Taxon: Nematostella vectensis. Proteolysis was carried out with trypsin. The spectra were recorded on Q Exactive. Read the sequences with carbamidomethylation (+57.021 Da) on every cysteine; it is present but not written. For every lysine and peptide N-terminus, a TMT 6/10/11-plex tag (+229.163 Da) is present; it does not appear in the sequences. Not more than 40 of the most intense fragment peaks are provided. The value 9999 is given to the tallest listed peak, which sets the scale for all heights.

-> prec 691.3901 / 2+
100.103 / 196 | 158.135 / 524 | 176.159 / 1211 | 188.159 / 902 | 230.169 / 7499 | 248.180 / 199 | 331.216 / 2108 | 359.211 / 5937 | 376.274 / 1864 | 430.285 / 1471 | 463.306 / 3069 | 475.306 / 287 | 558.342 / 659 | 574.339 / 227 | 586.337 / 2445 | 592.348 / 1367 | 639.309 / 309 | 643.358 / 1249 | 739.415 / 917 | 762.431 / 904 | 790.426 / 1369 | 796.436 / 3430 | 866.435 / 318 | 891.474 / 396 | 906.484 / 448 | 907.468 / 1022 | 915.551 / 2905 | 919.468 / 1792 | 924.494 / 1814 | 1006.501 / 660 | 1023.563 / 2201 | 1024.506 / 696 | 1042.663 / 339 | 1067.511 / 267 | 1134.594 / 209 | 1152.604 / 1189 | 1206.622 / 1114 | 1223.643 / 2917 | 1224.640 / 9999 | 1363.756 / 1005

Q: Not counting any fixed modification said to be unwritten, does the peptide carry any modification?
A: Nope.

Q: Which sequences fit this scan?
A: EVQGFESK (0.99)

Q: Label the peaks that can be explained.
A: 230.17 (tag ion), 331.22 (a1+), 359.21 (b1+), 376.27 (y1+), 430.29 (a2+), 463.31 (y2+), 558.34 (a3+), 574.34 (y3-H2O+), 586.34 (b3+), 592.35 (y3+), 643.36 (b4+), 739.42 (y4+), 762.43 (a5+), 790.43 (b5+), 796.44 (y5+), 891.47 (a6+), 906.48 (y6-H2O+), 907.47 (y6-NH3+), 919.47 (b6+), 924.49 (y6+), 1006.50 (b7+), 1023.56 (y7+)

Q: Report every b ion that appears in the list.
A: b1, b3, b4, b5, b6 and b7.

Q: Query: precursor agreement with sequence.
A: Against the calculated m/z of 691.3900, the error is +0.1 ppm.

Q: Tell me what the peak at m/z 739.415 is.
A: At m/z 739.415: y4+, corresponding to the last 4 residues (FESK), charge 1+.